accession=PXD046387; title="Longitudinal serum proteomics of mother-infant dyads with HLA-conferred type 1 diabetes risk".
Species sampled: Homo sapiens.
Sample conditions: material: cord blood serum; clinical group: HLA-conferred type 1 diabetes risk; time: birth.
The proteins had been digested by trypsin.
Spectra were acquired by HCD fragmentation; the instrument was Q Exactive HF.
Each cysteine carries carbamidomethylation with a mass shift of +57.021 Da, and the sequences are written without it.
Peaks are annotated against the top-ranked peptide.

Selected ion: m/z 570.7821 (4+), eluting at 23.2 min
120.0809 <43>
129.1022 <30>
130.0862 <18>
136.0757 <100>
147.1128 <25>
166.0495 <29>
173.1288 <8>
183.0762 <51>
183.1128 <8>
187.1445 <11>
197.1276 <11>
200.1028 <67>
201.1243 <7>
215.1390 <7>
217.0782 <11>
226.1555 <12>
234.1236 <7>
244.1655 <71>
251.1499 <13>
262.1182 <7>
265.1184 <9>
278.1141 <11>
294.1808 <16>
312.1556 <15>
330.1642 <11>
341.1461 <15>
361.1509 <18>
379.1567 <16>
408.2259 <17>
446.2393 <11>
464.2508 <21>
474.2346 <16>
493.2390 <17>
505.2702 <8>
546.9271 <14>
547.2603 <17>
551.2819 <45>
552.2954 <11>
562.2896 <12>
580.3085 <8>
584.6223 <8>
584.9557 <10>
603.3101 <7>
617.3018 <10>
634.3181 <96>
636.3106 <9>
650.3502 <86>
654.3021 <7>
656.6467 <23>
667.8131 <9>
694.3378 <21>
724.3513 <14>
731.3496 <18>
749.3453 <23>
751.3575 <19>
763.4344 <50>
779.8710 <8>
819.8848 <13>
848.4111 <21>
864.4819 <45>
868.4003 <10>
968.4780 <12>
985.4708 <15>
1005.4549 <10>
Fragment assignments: 147.1128 -> y_1, 294.1808 -> y_2, 408.2259 -> y_3, 634.3181 -> y_5, 749.3453 -> y_6, 848.4111 -> y_7, 985.4708 -> y_8, 493.2390 -> y_8^2, 751.3575 -> y_12^2, 819.8848 -> y_13^2, 546.9271 -> y_13^3, 584.6223 -> y_14^3, 656.6467 -> y_16^3, 694.3378 -> y_17^3, 200.1028 -> b_2, 129.1022 -> y_1-18, 130.0862 -> y_1-17, 183.0762 -> b_2-17, 312.1556 -> int VDP, 330.1642 -> int LSE, 341.1461 -> int PEN, 120.0809 -> imm. F, 547.2603 -> y_13^3 M+1, 584.9557 -> y_14^3 M+1
Candidate: AQLSELHCDKLHVDPENFK
Confidence in the match: 99%
Modified residues: only the fixed ones | Molecular formula: C99H154N28O32S | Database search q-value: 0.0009 | Observed mass: 2279.099 Da | Specificity: one end was not made by the enzyme | Order taken from the database: A1-Q2, S4-E5, C8-L11, P15-E16